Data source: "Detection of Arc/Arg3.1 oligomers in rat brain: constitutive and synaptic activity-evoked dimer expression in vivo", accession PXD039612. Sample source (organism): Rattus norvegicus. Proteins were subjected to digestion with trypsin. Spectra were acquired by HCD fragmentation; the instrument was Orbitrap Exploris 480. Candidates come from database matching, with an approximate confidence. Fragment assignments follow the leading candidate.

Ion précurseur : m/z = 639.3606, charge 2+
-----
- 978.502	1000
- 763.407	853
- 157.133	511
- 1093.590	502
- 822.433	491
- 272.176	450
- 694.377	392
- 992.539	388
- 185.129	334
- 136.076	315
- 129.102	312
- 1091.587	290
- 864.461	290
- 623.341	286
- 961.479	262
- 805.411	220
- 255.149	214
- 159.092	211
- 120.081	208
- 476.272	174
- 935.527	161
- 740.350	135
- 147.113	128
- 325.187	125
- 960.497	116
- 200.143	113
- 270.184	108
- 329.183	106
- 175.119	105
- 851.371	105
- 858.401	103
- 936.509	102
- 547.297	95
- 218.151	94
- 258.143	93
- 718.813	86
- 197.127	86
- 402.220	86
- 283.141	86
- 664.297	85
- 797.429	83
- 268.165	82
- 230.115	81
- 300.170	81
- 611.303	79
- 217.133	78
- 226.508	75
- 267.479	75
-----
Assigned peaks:
- 147.113: y1 +K
- 476.272: y4 +TVE
- 623.341: y5 +F
- 694.377: y6 +A
- 822.433: y7 +Q
- 935.527: y8 +I
- 992.539: y9 +G
- 1093.590: y10 +T
- 547.297: y10 2+
- 185.129: b2 +AI
- 129.102: y1-H2O
- 258.143: y2-H2O
- 805.411: y7-NH3
- 268.165: b3-H2O
- 325.187: b4-H2O
- 157.133: a2
- 120.081: imm. F
Interpretation: AITGIQAFTVEK
Confidence: 0.99
Modifications: none
Mass error: +3.1 ppm
Explained intensity: 43%
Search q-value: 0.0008
From protein: Glutaryl-CoA dehydrogenase, mitochondrial (Gcdh, A6IY64)
Looks chimeric with: WLNTPNTYLR [z=2] - y1 175.119, b2 300.170, y6 763.407, y7 864.461, y8 978.502, y9 1091.587